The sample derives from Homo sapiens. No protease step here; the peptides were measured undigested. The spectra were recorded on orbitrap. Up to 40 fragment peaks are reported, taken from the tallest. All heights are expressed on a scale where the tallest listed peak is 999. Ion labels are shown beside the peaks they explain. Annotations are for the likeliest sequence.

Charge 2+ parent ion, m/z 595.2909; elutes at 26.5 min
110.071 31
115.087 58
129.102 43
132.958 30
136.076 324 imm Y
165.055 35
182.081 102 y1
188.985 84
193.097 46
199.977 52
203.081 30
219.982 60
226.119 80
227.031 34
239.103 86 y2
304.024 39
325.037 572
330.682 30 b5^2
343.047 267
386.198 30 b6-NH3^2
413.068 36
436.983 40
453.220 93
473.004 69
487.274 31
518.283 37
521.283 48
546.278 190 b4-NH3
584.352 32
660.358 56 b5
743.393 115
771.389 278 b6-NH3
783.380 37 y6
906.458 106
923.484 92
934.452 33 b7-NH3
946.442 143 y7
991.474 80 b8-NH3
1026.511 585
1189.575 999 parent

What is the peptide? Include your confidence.
SRYRPQYGY
Confidence: 99%

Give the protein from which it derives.
E3 ubiquitin-protein ligase TRIM22 (TRIM22, Q8IYM9), residues 399 to 407.